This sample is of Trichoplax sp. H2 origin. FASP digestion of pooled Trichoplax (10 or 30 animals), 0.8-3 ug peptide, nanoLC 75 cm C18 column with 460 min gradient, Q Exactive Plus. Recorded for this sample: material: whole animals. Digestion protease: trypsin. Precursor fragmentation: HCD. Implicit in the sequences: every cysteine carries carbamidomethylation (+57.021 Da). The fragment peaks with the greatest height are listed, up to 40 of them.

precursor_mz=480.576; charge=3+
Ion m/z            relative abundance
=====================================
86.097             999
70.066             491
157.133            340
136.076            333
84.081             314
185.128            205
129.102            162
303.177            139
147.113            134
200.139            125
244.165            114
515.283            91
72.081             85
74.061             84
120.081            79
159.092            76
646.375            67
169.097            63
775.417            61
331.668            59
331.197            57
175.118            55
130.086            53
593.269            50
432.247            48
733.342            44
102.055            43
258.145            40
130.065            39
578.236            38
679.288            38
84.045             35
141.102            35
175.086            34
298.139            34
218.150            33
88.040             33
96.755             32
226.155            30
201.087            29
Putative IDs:
1. KENNYYLPAEAK	strong
Modifications: none
Molecular formula: C65H98N16O21
Share of listed intensity explained: 64%
Bonds covered: 4 of 11
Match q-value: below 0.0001
From protein: Large ribosomal subunit protein uL30 (TRIADDRAFT_36785, B3SD15)
Measured neutral mass: 1438.706 Da
Peak annotations: 70.066 = imm. P, 74.061 = y1^2, 84.045 = imm. E-18, 84.081 = imm. K-17, 86.097 = imm. L/I, 102.055 = imm. E, 129.102 = y1-18, 130.086 = y1-17, 136.076 = imm. Y, 141.102 = int(PA-28), 147.113 = y1, 169.097 = int(PA), 200.139 = y2-18, 201.087 = int(AE), 218.150 = y2, 258.145 = b2, 298.139 = int(PAE), 515.283 = y5
Another precursor seems to contribute: LAETLTSPK, charge 2, m/z 480.27; its peaks: 185.128 = b2, 244.165 = y2, 331.197 = y3, 432.247 = y4, 646.375 = y6, 775.417 = y7